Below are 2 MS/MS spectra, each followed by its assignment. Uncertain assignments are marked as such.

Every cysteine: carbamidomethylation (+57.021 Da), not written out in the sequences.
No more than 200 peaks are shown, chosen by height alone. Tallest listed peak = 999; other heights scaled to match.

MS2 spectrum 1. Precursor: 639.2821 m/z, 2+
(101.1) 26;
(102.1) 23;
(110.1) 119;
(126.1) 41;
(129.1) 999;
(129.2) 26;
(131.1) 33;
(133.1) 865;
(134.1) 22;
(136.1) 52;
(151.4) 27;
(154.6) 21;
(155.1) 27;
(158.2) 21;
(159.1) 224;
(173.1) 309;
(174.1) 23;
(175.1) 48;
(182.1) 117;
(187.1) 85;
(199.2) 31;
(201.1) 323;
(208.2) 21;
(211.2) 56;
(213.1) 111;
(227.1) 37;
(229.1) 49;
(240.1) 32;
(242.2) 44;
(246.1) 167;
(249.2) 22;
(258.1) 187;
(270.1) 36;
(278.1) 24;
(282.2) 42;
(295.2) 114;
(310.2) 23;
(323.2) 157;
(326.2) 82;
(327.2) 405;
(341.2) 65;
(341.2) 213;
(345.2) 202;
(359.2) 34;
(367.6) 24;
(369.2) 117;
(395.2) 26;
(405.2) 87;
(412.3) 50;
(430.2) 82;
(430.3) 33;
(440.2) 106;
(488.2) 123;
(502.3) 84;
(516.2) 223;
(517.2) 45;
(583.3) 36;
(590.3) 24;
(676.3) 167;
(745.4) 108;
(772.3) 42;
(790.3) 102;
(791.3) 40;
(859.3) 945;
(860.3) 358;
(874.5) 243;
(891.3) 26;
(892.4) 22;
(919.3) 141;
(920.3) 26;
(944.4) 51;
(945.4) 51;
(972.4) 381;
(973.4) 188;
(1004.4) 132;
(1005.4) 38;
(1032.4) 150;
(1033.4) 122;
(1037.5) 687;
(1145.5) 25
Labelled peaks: no ion series assigned
Suggested sequence: unassigned

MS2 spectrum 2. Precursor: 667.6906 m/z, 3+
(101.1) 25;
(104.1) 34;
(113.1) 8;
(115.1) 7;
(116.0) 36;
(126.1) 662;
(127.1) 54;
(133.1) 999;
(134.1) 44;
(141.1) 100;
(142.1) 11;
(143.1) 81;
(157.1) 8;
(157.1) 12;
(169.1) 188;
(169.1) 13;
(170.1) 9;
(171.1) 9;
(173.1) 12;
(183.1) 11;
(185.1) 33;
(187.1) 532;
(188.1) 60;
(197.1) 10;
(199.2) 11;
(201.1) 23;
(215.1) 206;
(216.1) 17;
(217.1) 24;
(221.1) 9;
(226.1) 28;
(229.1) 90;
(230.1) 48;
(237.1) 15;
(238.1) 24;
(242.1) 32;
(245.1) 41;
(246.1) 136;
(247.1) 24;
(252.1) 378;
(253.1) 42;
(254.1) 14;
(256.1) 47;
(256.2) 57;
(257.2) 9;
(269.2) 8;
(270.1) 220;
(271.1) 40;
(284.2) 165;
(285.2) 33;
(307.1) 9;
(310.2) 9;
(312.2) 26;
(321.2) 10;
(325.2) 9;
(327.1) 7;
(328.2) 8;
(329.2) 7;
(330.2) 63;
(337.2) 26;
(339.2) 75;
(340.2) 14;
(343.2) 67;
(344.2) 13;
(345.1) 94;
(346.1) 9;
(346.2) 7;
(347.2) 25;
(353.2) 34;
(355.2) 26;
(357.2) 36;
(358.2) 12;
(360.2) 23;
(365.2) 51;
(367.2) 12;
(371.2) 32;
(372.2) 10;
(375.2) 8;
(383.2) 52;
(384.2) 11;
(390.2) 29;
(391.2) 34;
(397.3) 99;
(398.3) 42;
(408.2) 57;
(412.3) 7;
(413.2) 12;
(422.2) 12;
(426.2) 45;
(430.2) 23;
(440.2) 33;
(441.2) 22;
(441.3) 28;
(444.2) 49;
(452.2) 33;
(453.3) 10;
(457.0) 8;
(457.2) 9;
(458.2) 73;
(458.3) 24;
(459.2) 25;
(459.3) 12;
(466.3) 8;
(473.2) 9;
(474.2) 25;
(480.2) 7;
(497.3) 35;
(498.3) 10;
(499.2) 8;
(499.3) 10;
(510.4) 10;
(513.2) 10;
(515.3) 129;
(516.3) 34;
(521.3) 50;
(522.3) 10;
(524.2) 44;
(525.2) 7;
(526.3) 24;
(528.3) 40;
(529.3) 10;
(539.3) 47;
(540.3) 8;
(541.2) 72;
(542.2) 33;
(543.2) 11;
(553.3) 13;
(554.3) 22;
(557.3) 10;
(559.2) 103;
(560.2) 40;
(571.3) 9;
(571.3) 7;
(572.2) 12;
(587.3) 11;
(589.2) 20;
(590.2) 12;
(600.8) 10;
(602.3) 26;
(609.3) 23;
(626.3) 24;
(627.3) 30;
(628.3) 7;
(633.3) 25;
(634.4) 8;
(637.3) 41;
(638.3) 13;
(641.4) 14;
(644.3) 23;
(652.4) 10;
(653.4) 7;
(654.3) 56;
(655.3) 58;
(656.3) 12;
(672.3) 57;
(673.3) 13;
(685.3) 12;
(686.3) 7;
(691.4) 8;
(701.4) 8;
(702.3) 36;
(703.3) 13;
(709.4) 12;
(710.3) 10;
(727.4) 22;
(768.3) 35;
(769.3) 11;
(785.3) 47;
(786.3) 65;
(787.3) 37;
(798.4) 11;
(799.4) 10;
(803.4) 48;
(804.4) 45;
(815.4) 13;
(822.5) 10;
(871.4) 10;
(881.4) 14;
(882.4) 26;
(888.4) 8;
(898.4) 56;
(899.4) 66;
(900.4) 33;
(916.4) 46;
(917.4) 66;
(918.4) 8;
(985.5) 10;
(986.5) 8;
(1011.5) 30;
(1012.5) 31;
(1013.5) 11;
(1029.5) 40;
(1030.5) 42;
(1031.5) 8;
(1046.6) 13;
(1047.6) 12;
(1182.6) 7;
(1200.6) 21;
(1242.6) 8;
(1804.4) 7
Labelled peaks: no ion series assigned
Suggested sequence: no reliable match

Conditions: The sample originates from Mus musculus. The study asks how far estrogen deprivation drives skin ageing by comparing mechanics and composition of skin from young, chronologically aged and ovariectomised mice. Skin proteins were extracted with urea and analysed by label-free LC-MS/MS proteomics. What were the spectra measured on? Q Exactive. Fragments were measured at unit resolution, so match them within 0.5 m/z.